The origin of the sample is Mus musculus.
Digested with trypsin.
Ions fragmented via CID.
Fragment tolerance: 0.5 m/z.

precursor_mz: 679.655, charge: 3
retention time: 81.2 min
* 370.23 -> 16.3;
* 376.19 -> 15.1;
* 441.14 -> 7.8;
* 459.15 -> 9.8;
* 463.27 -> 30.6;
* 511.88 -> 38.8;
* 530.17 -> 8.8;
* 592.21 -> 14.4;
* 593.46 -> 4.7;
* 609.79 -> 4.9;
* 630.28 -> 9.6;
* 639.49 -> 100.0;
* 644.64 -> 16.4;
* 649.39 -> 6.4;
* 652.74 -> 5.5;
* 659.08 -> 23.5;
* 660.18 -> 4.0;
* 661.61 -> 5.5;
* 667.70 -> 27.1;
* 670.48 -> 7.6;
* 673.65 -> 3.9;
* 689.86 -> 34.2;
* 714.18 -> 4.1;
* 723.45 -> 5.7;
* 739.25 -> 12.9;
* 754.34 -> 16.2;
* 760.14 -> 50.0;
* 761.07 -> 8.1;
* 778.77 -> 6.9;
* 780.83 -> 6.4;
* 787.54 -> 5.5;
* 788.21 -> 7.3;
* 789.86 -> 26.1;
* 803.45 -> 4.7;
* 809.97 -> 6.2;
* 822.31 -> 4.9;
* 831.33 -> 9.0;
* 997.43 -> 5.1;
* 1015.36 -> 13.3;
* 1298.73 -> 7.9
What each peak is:
mz,ion
376.19,y1 +K[TMT6plex]
463.27,y2 +S
592.21,y3 +E
739.25,y4 +F
370.23,y4^2
511.88,y7^2 +PGE
639.49,y10^2 +PGT
689.86,y11^2 +T
754.34,y12^2 +E
789.86,y13^2 +A
459.15,b4
530.17,b5 +A
659.08,b6 +E
760.14,b7 +T
1015.36,b10 +PGT
723.45,b14^2
831.33,b16^2 +ES
630.28,y10-H2O^2
780.83,y13-H2O^2
441.14,b4-H2O
997.43,b10-H2O
714.18,b14-H2O^2
778.77,b15-H2O^2
822.31,b16-H2O^2
673.65,precursor-H2O^3
660.18,b6 isotope
761.07,b7 isotope
Possible sequences:
#1 [Acetyl]-AESEAETPGTPGEFESK[TMT6plex] (0.99)
Bond coverage: 9 of 16
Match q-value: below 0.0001
Protein: Sulfotransferase 4A1 (Sult4a1, P63046)
Location: 2-18
Organism: Mus musculus
Stretches of unproven order: A1-E4, P8-T10, P11-E13